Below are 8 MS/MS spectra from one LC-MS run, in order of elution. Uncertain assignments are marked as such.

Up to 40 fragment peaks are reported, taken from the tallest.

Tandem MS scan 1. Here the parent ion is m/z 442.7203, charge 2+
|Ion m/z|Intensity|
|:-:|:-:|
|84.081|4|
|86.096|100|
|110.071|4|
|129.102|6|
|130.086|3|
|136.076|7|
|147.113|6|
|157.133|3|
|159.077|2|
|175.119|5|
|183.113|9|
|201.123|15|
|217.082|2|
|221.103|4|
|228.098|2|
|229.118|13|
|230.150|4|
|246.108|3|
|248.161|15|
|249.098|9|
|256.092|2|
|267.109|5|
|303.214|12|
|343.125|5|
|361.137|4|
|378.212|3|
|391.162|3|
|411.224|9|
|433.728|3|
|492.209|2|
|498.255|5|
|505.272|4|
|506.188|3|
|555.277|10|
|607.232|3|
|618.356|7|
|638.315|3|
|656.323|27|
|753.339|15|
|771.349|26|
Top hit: IDTGSYTK
Conf.: high, 99%
Fragment ions: 84.081 Imm-K-NH3 | 86.096 Imm-L/I | 129.102 y(1)-H2O | 130.086 y(1)-NH3 | 136.076 Imm-Y | 147.113 y(1) | 159.077 int. TG | 201.123 a(2) | 217.082 int. DT | 228.098 int. TGS-H2O | 229.118 b(2) | 230.150 y(2)-H2O | 246.108 int. TGS | 248.161 y(2) | 361.137 int. DTGS | 411.224 y(3) | 498.255 y(4) | 555.277 y(5) | 638.315 y(6)-H2O | 656.323 y(6) | 753.339 y(7)-H2O | 771.349 y(7)

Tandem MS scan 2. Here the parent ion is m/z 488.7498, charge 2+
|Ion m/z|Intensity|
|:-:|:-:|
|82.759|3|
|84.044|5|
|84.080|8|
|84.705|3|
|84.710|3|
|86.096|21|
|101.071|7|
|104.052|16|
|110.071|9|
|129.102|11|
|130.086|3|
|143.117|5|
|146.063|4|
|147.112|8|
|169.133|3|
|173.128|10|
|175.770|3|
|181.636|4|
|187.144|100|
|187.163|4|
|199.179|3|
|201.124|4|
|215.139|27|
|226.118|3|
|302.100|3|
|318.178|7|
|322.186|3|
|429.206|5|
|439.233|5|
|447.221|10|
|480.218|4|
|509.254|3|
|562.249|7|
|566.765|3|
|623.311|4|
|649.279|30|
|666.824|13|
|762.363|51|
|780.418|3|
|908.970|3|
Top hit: TLLSDEGNK
Conf.: high, 99%
Fragment ions: 84.044 Imm-E-H2O | 84.080 Imm-K-NH3 | 86.096 Imm-L/I | 129.102 y(1)-H2O | 130.086 y(1)-NH3 | 147.112 y(1) | 173.128 int. LS-CO | 187.144 a(2) | 201.124 int. LS | 215.139 b(2) | 302.100 int. DEG | 318.178 y(3) | 429.206 y(4)-H2O | 447.221 y(4) | 562.249 y(5) | 649.279 y(6) | 762.363 y(7)

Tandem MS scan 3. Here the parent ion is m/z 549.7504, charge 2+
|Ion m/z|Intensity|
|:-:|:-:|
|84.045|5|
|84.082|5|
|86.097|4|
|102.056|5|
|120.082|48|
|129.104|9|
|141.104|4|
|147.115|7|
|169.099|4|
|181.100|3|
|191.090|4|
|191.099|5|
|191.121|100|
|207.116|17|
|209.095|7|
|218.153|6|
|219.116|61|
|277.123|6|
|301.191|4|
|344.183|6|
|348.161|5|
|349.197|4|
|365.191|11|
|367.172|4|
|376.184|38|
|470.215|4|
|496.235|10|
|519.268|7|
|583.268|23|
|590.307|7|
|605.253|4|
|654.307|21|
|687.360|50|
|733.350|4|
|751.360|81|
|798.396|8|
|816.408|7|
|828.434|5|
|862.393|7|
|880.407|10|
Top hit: AFEPASMM(ox)AK
Conf.: low, 60%
Competing matches: AFEPASM(ox)MAK, low, 40%
The doubt is over which residue is modified.
Fragment ions, assuming the first: 84.045 Imm-E-H2O | 84.082 Imm-K-NH3 | 102.056 Imm-E | 120.082 Imm-F | 129.104 y(1)-H2O | 141.104 int. PA-CO | 147.115 y(1) | 169.099 int. PA | 191.121 a(2) | 218.153 y(2) | 219.116 b(2) | 277.123 int. FE | 301.191 y(3)-CH4SO | 344.183 y(7)-CH4SO^2 | 348.161 b(3) | 365.191 y(3) | 376.184 y(7)^2 | 496.235 y(4) | 519.268 y(5)-CH4SO | 583.268 y(5) | 590.307 y(6)-CH4SO | 605.253 int. PASMM(ox)A | 654.307 y(6) | 687.360 y(7)-CH4SO | 733.350 y(7)-H2O | 751.360 y(7) | 816.408 y(8)-CH4SO | 862.393 y(8)-H2O | 880.407 y(8)

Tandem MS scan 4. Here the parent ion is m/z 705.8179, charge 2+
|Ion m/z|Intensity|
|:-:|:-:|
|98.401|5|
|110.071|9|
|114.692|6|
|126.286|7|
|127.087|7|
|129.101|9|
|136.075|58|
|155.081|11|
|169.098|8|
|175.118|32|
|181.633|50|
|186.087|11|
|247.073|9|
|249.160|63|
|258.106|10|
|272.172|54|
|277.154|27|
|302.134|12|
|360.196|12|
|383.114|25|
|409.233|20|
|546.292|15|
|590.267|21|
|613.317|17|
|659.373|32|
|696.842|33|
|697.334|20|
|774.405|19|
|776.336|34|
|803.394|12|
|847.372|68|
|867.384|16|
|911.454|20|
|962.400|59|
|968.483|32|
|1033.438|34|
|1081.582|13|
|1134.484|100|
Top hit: LYTADAGENWDR
Conf.: high, 99%
Fragment ions: 136.075 Imm-Y | 175.118 y(1) | 249.160 a(2) | 277.154 b(2) | 360.196 b(3)-H2O | 590.267 y(4) | 776.336 y(6) | 847.372 y(7) | 962.400 y(8) | 1033.438 y(9) | 1134.484 y(10)

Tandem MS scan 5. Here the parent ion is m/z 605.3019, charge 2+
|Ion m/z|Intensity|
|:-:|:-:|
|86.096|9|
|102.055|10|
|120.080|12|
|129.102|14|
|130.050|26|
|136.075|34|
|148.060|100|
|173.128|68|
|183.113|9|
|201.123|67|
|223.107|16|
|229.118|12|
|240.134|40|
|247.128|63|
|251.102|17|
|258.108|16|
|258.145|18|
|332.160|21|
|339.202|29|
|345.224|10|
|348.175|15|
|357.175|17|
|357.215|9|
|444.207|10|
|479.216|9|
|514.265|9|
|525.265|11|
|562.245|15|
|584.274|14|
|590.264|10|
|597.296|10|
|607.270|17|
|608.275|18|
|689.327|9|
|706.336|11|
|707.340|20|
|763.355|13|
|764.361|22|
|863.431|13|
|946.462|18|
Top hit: YSVEQVGVTVE
Conf.: high, 99%
Fragment ions: 102.055 Imm-E | 130.050 y(1)-H2O | 136.075 Imm-Y | 148.060 y(1) | 173.128 int. VT-CO | 183.113 int. VT-H2O | 201.123 int. VT | 223.107 a(2) | 229.118 y(2)-H2O | 240.134 int. GVT-H2O | 247.128 y(2) | 251.102 b(2) | 258.108 int. EQ | 258.145 int. GVT | 332.160 b(3)-H2O | 348.175 y(3) | 357.175 int. VEQ | 357.215 int. VGVT | 444.207 int. SVEQ | 479.216 b(4) | 607.270 b(5) | 706.336 b(6) | 763.355 b(7)

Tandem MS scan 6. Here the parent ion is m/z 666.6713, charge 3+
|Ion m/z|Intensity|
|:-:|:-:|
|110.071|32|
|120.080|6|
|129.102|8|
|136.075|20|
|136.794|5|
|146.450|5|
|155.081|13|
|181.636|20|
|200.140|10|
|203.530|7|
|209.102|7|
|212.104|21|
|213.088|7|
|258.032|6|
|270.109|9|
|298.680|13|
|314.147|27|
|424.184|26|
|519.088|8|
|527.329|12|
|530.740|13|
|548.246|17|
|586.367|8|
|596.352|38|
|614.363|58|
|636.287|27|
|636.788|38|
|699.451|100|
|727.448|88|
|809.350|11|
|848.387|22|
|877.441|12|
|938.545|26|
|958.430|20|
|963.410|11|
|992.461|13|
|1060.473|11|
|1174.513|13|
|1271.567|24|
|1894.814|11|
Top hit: RGSIISIPGGPDGGGSYIHAS
Conf.: fairly high, 90%
Fragment ions: 110.071 Imm-H | 136.075 Imm-Y | 155.081 int. PG | 209.102 int. HA | 212.104 int. PGG | 213.088 int. PD | 270.109 int. GPD | 298.680 b(6)-H2O^2 | 314.147 y(3) | 424.184 int. PGGPD | 527.329 b(5) | 530.740 y(11)^2 | 586.367 a(6) | 596.352 b(6)-H2O | 614.363 b(6) | 636.287 y(14)^2 | 636.788 y(14)^2 M+1 | 699.451 a(7) | 727.448 b(7) | 848.387 y(9) | 938.545 b(10) | 963.410 y(10) | 1060.473 y(11) | 1174.513 y(13) | 1271.567 y(14)

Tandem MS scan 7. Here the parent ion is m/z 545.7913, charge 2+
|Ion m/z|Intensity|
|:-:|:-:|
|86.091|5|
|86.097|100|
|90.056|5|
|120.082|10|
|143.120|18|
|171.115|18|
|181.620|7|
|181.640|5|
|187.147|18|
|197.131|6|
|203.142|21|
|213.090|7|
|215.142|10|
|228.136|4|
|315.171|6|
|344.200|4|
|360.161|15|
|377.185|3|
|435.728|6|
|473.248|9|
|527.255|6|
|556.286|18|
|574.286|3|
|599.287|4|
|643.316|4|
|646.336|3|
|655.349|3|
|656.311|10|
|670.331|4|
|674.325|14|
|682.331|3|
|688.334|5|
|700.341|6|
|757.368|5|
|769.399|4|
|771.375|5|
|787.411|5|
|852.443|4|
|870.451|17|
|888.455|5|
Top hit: VAGSPDFLTIA
Conf.: high, 99%
Fragment ions: 86.097 Imm-L/I | 90.056 y(1) | 120.082 Imm-F | 143.120 a(2) | 171.115 b(2) | 187.147 int. LT-CO | 197.131 int. LT-H2O | 203.142 y(2) | 213.090 int. PD | 215.142 int. LT | 228.136 b(3) | 315.171 b(4) | 360.161 int. PDF | 473.248 int. PDFL | 527.255 b(6) | 656.311 b(7)-H2O | 674.325 b(7) | 769.399 b(8)-H2O | 787.411 b(8) | 870.451 b(9)-H2O | 888.455 b(9)

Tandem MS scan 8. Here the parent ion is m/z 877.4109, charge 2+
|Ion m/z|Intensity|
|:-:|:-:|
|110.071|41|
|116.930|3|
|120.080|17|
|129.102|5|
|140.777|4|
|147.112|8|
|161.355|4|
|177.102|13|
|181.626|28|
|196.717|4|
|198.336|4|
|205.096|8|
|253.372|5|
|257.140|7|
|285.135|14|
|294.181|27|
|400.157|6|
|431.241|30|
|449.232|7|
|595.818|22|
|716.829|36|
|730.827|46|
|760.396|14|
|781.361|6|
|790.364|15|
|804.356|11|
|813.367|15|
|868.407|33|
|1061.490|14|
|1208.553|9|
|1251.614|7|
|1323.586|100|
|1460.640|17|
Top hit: GFEDDIREVFDHFK
Conf.: high, 99%
Fragment ions: 110.071 Imm-H | 120.080 Imm-F | 129.102 y(1)-H2O | 147.112 y(1) | 177.102 a(2) | 205.096 b(2) | 257.140 int. HF-CO | 285.135 int. HF | 294.181 y(2) | 400.157 int. FDH | 431.241 y(3) | 595.818 y(9)^2 | 730.827 b(12)^2 | 804.356 b(13)^2 | 868.407 p-H2O^2 | 1061.490 b(9) | 1208.553 b(10) | 1323.586 b(11) | 1460.640 b(12)

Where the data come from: The origin of the sample is Arabidopsis thaliana. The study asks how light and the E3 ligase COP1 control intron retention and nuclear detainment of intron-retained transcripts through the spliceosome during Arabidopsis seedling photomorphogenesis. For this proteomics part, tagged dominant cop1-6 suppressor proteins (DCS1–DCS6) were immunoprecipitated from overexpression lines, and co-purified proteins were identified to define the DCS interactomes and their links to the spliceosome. Sample conditions: genotype: DCS2 overexpression (YFP tag); treatment: immunoprecipitation bait DCS2 (YFP tag). The enzyme used for digestion was trypsin. Instrument: Orbitrap Fusion (fragmentation by HCD).